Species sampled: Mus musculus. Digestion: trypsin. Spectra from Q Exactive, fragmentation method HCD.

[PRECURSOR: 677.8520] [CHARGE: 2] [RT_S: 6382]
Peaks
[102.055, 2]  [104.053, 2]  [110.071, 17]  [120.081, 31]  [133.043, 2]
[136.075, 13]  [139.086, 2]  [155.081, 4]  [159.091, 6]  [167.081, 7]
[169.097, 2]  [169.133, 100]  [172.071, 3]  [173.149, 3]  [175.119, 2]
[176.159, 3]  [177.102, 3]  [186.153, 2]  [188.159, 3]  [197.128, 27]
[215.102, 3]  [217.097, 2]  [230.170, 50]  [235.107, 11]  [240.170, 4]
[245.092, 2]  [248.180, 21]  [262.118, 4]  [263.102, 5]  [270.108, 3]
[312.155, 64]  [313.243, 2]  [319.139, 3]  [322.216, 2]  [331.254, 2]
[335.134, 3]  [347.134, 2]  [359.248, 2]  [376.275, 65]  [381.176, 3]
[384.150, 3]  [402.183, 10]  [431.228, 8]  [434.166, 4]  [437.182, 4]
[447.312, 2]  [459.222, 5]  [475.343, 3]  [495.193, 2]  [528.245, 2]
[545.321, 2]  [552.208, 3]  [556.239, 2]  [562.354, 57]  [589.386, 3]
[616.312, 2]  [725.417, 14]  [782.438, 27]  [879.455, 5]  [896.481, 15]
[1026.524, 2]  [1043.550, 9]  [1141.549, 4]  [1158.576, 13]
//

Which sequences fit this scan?
PVDFNGYWK[+229.1629]
Reliability: very strong

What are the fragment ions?
120.081 -> Imm-F | 136.075 -> Imm-Y | 159.091 -> Imm-W | 169.133 -> a2 | 172.071 -> internal NG | 197.128 -> b2 | 215.102 -> internal VD | 230.170 -> intact tag | 235.107 -> internal DF-28 | 262.118 -> internal FN | 263.102 -> internal DF | 312.155 -> b3 | 319.139 -> internal FNG | 335.134 -> internal NGY | 359.248 -> y1-17 | 376.275 -> y1 | 431.228 -> a4 | 434.166 -> internal DFNG | 459.222 -> b4 | 556.239 -> b5-17 | 562.354 -> y2 | 725.417 -> y3 | 782.438 -> y4 | 879.455 -> y5-17 | 896.481 -> y5 | 1026.524 -> y6-17 | 1043.550 -> y6 | 1141.549 -> y7-17 | 1158.576 -> y7